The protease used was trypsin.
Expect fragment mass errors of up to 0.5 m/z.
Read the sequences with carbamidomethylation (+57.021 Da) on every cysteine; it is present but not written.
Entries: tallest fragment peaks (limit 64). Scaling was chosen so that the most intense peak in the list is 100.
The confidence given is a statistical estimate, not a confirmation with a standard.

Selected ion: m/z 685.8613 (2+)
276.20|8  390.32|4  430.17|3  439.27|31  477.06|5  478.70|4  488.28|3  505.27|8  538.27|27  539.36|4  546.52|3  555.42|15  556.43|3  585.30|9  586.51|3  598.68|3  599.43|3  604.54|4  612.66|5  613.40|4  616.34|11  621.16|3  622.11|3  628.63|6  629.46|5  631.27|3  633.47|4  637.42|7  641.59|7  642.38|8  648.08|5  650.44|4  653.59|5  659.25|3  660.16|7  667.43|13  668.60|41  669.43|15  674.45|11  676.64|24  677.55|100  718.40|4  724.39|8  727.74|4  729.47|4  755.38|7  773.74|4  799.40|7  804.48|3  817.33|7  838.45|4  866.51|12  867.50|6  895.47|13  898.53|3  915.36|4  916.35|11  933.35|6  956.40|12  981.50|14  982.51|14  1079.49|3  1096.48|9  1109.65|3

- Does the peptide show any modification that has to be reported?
  Negative.

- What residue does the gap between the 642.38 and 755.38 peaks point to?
  Measured gap 113.00 versus residue mass 113.08: a match to leucine or isoleucine (L/I).

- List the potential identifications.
  NFKDHINQNLK (99%)

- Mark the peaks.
  676.64 prec-H2O 2+; 555.42 y9 2+; 981.50 y8; 866.51 y7; 616.34 y5; 505.27 b4; 642.38 b5; 755.38 b6; 867.50 y7 iso1; 729.47 y6; 390.32 b3; 488.28 b4-NH3; 1109.65 y9

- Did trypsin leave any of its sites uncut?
  1 missed, following K3.

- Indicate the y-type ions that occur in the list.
  y5, y6, y7, y8 and y9.

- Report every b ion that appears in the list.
  b3, b4, b5 and b6.